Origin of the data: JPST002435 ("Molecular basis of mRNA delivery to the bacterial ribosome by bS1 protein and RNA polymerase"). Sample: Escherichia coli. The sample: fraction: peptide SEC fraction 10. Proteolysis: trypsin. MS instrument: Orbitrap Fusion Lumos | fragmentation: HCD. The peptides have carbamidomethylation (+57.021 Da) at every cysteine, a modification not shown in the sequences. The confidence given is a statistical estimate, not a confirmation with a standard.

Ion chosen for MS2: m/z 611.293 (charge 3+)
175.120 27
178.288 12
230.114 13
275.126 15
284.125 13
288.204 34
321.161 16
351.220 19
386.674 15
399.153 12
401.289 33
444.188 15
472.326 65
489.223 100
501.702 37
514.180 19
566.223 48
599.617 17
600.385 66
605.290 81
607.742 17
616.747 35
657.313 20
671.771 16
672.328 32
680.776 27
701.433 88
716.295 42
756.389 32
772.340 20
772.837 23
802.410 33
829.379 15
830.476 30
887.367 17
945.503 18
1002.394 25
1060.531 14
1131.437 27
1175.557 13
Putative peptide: HHDVPADDDETQALLR
How sure: 99%
Other possibilities: none
Mods: none | Formula: C76H118N24O29 | Theoretical neutral mass: 1830.8497 Da | Bond coverage: 12 of 15 | Protein: Uncharacterized chaperone protein YegD (yegD, P36928) | Species: Escherichia coli | Stretches of unproven order: D3-V4, P5-A6
Peak labels:
175.120 27 y1
178.288 12 unassigned
230.114 13 TQ internal
275.126 15 b2
284.125 13 PAD internal
288.204 34 y2
321.161 16 unassigned
351.220 19 y6++
386.674 15 b7++
399.153 12 PADD internal
401.289 33 y3
444.188 15 b8++
472.326 65 y4
489.223 100 b4
501.702 37 b9++
514.180 19 PADDD internal
566.223 48 b10++
599.617 17 unassigned
600.385 66 y5
605.290 81 precursor-H2O+++
607.742 17 b11-H2O++
616.747 35 b11++
657.313 20 b6
671.771 16 b12-H2O++
672.328 32 y12++
680.776 27 b12++
701.433 88 y6
716.295 42 b13++
756.389 32 unassigned
772.340 20 b7
772.837 23 b14++
802.410 33 unassigned
829.379 15 b15++
830.476 30 y7
887.367 17 b8
945.503 18 y8
1002.394 25 b9
1060.531 14 y9
1131.437 27 b10
1175.557 13 y10